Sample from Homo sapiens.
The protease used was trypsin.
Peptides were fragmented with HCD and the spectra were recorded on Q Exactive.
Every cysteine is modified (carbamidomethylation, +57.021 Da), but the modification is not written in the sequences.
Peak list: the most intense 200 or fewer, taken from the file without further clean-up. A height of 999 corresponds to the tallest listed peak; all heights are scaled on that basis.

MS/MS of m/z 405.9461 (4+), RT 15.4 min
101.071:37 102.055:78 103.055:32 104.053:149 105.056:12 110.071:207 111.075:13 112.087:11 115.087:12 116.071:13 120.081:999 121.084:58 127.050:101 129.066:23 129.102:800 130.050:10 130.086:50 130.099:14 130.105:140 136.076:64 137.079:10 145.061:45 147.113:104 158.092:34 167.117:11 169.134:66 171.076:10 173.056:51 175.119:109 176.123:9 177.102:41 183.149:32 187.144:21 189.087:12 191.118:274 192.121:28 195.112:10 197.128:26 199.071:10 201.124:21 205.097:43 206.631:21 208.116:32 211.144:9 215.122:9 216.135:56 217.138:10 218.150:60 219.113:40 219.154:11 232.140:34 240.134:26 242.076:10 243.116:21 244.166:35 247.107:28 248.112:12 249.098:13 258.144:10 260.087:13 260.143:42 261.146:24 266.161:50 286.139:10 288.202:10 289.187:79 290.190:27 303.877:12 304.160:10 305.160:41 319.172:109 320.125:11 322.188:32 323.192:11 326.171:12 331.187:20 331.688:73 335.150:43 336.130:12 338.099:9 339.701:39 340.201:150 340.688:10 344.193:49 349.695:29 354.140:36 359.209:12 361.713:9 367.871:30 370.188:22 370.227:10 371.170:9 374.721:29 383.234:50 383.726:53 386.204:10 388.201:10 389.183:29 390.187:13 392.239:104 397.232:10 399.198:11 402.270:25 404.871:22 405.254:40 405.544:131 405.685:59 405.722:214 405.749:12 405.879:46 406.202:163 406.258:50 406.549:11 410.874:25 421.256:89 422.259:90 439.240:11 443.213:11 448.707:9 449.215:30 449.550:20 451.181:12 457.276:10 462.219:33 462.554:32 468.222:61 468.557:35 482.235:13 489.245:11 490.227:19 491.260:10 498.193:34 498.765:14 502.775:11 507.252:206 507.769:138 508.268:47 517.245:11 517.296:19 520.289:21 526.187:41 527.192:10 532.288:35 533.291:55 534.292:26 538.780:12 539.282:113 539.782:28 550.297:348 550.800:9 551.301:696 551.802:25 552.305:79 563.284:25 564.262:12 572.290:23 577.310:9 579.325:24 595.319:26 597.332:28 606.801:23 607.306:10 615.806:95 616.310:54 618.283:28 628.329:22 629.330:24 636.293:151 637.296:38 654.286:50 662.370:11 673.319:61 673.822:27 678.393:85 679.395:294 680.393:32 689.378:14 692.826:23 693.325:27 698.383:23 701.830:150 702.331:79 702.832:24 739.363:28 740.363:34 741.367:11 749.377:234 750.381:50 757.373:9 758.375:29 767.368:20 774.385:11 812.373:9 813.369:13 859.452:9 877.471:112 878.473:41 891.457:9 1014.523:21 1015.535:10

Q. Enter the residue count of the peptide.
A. 15 residues in total.

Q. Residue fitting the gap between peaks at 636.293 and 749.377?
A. The separation is 113.084, consistent with leucine or isoleucine (L/I) at residue mass 113.084.

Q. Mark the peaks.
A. 102.055 = imm. E; 110.071 = imm. H; 111.075 = imm. H M+1; 112.087 = imm. R-NH3; 120.081 = imm. F; 121.084 = imm. F M+1; 158.092 = y1-NH3; 175.119 = y1; 176.123 = y1 M+1; 191.118 = a2; 192.121 = a2 M+1; 219.113 = b2; 232.140 = y2; 242.076 = int(GDS-H2O); 260.087 = int(GDS); 319.172 = y3; 320.125 = int(FGD); 336.130 = int(SEH-H2O); 354.140 = int(SEH); 410.874 = y11^3; 439.240 = y8^2; 449.215 = y12^3; 449.550 = y12^3 M+1; 468.222 = y13^3; 468.557 = y13^3 M+1; 482.235 = int(SEHK); 489.245 = y5-H2O; 490.227 = y5-NH3; 498.765 = y9-H2O^2; 507.252 = y5; 507.769 = y9^2; 508.268 = y9^2 M+1; 517.245 = y14^3; 563.284 = y10-H2O^2; 572.290 = y10^2; 606.801 = y11-H2O^2; 607.306 = y11-H2O^2 M+1; 615.806 = y11^2; 616.310 = y11^2 M+1; 618.283 = y6-H2O; 636.293 = y6; 637.296 = y6 M+1; 673.319 = y12^2; 673.822 = y12^2 M+1; 692.826 = y13-H2O^2; 693.325 = y13-H2O^2 M+1; 701.830 = y13^2; 702.331 = y13^2 M+1; 702.832 = y13^2 M+2; 749.377 = y7; 750.381 = y7 M+1; 877.471 = y8; 878.473 = y8 M+1; 1014.523 = y9

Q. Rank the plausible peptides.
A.
#1 AFGDSEHKLETSSGR (confidence 99%)

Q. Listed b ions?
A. b2.

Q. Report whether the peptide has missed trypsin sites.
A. Cleavage was missed after K8, for a total of 1.